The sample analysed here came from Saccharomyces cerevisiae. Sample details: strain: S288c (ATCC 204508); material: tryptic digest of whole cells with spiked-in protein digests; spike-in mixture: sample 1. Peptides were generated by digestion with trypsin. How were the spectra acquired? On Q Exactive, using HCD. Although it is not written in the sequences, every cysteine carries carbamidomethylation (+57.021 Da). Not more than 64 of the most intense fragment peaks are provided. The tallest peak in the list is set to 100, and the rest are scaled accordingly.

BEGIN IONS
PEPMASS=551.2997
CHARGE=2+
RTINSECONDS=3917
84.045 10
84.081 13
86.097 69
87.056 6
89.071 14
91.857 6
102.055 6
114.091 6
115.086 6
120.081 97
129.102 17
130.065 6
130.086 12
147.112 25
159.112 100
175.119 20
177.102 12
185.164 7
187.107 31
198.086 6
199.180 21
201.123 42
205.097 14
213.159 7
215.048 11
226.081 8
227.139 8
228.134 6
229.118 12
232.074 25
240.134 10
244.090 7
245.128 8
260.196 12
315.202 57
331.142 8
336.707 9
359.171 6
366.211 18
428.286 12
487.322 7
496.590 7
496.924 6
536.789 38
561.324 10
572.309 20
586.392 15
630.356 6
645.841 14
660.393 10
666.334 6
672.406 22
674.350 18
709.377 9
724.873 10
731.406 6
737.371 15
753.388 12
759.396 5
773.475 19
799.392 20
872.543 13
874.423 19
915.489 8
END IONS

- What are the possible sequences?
  SVENPFLPAK
Estimated confidence: confident, 99%

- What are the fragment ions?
  159.11	a2
120.08	Imm-F
86.10	Imm-L/I
315.20	y3
201.12	y2-NH3
187.11	b2
147.11	y1
672.41	y6
129.10	y1-H2O
84.08	Imm-K-NH3
428.29	y4
130.09	y1-NH3
229.12	int VE
84.05	Imm-E-H2O
336.71	y6++
245.13	int PF
226.08	int EN-H2O
915.49	y8
244.09	int EN
102.06	Imm-E
359.17	int NPF
87.06	Imm-N